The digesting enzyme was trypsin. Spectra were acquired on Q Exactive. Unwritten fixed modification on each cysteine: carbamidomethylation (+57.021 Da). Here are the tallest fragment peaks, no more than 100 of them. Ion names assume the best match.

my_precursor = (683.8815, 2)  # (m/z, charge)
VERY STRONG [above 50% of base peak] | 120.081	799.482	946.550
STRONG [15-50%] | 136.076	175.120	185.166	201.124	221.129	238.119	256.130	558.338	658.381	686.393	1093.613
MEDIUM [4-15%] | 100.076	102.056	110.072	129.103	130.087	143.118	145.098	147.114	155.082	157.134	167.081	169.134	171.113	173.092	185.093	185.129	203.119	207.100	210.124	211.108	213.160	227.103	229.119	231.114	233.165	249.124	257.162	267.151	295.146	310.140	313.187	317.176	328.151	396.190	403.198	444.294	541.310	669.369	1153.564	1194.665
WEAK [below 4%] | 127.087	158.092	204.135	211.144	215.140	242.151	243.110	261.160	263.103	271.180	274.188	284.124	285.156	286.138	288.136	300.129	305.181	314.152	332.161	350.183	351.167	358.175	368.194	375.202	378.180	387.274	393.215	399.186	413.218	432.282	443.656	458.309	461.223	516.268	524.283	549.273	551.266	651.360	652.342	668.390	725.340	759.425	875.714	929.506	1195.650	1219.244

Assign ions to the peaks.
175.120 (y1 +R) | 274.188 (y2 +V) | 387.274 (y3 +L) | 444.294 (y4 +G) | 558.338 (y5 +N) | 686.393 (y6 +Q) | 799.482 (y7 +L) | 946.550 (y8 +F) | 1093.613 (y9 +F) | 1194.665 (y10 +T) | 173.092 (b2 +AT) | 158.092 (y1-NH3) | 257.162 (y2-NH3) | 541.310 (y5-NH3) | 669.369 (y6-NH3) | 155.082 (b2-H2O) | 256.130 (b3-H2O) | 403.198 (b4-H2O) | 145.098 (a2) | 143.118 (internal GL-CO) | 171.113 (internal GL) | 185.166 (internal LV-CO) | 213.160 (internal LV) | 221.129 (internal TF-CO) | 231.114 (internal TF-H2O) | 233.165 (internal FL-CO) | 242.151 (internal LQ) | 243.110 (internal QN) | 249.124 (internal TF) | 261.160 (internal FL) | 267.151 (internal FF-CO) | 285.156 (internal NGL) | 295.146 (internal FF) | 300.129 (internal QNG) | 378.180 (internal TFF-H2O) | 396.190 (internal TFF) | 413.218 (internal LQNG) | 120.081 (F immonium)

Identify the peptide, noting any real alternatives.
ATTFFLQNGLVR [99%]